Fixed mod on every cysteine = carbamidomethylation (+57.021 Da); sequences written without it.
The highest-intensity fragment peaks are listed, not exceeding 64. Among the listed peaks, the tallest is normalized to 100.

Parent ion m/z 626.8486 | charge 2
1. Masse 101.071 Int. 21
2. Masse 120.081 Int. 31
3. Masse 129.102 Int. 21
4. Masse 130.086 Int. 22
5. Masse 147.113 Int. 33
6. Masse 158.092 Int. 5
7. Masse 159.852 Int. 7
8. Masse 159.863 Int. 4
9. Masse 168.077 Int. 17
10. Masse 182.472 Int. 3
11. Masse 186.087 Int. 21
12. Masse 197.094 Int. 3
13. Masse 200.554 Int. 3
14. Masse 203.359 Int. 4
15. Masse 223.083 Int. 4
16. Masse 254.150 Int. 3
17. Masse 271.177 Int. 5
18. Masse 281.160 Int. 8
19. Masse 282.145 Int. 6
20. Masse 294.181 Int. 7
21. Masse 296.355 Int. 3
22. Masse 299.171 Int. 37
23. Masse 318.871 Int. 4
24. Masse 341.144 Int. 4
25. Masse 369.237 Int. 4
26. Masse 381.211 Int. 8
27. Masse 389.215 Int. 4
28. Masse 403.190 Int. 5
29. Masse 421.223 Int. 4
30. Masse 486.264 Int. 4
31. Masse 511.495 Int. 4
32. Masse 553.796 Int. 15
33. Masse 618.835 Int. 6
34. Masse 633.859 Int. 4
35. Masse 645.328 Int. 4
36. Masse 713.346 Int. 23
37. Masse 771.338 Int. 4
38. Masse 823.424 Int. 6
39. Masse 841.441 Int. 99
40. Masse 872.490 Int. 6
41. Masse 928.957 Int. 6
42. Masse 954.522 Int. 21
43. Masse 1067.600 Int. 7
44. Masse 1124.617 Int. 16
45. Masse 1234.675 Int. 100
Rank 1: QGLLPVLESFK, carrying a sodium ion in place of a proton (+21.982 Da) at an undetermined site
Conf.: fairly confident
Species: Homo sapiens
Observed mass: 1251.683 Da
Interpreted peaks:
147.113 y1 +K
294.181 y2 +F
381.211 y3 +S
645.328 y5 +LE[Cation:Na]
841.441 y7 +PV
421.223 y7++
954.522 y8 +L
1067.600 y9 +L
1124.617 y10 +G
186.087 b2 +QG
299.171 b3 +L
872.490 b8
129.102 y1-H2O
130.086 y1-NH3
823.424 y7-H2O
168.077 b2-H2O
281.160 b3-H2O
282.145 b3-NH3
101.071 a1
158.092 a2
271.177 a3
120.081 immonium F

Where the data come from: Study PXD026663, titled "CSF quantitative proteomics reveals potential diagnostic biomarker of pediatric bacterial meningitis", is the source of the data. The sample was sourced from Homo sapiens. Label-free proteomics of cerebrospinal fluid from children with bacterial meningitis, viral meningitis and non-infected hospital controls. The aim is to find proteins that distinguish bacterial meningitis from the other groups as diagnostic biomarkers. Conditions of this sample: material: cerebrospinal fluid. The proteins were cleaved with trypsin. The instrument was Q Exactive. Charge deconvolution was applied to those fragments whose charge was readable.